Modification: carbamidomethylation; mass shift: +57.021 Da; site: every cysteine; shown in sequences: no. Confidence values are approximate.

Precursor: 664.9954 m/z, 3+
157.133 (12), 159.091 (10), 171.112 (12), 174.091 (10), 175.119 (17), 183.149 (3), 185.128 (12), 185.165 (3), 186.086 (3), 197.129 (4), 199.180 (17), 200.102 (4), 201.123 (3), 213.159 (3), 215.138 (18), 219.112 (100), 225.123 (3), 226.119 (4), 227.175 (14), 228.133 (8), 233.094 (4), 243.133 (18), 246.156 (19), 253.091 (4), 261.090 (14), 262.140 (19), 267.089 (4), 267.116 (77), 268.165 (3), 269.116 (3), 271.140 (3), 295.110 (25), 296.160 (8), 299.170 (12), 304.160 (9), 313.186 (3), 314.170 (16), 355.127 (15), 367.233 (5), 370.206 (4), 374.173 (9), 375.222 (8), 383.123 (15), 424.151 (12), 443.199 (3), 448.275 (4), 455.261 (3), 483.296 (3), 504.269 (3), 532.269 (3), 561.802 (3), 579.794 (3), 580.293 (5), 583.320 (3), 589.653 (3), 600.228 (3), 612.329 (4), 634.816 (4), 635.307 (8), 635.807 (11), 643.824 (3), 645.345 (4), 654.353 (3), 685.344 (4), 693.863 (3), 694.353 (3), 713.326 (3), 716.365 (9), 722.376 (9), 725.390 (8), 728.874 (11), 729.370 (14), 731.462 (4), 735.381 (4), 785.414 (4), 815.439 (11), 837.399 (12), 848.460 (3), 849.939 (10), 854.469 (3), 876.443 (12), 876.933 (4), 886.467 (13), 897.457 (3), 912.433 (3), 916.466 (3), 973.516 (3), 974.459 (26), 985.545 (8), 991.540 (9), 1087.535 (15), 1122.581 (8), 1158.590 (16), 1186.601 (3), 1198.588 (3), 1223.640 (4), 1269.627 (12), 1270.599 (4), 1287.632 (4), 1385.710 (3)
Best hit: YMELAVQALHDAFELDK
Assignment confidence: 0.99
Other candidates: none
Mods: none
Formula: C90H137N21O28S
Calculated monoisotopic mass: 1991.9663 Da
Precursor mass error: -0.9 ppm
Explained intensity: 40%
Bond coverage: 13 of 16
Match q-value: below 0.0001
Protein match: Aspartokinase (SPO3035, Q5LP17)
Location: 394-410
Measured neutral mass: 1991.964 Da
Assignments:
* 262.14 = y2
* 375.22 = y3
* 504.27 = y4
* 722.38 = y6
* 837.40 = y7
* 974.46 = y8
* 1087.54 = y9
* 1158.59 = y10
* 579.79 = y10(2+)
* 643.82 = y11(2+)
* 1385.71 = y12
* 728.87 = y13(2+)
* 785.41 = y14(2+)
* 849.94 = y15(2+)
* 295.11 = b2
* 424.15 = b3
* 1269.63 = y11-NH3
* 634.82 = y11-H2O(2+)
* 635.31 = y11-NH3(2+)
* 267.12 = a2
* 296.16 = int ELA-H2O
* 299.17 = int AVQ
* 313.19 = int QAL
* 314.17 = int ELA
* 370.21 = int AVQA
* 374.17 = int MEL
* 580.29 = y10(2+)+i
* 635.81 = y11-NH3(2+)+i
* 729.37 = y13(2+)+i

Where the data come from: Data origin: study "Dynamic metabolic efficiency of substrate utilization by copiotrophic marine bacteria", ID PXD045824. Organisms in this study: Alteromonas macleodii and Ruegeria pomeroyi DSS-3. The sample: strain: DSS-3; material: cells; medium: acetate. Enzyme used for proteolysis: trypsin. Data acquired on Orbitrap Fusion.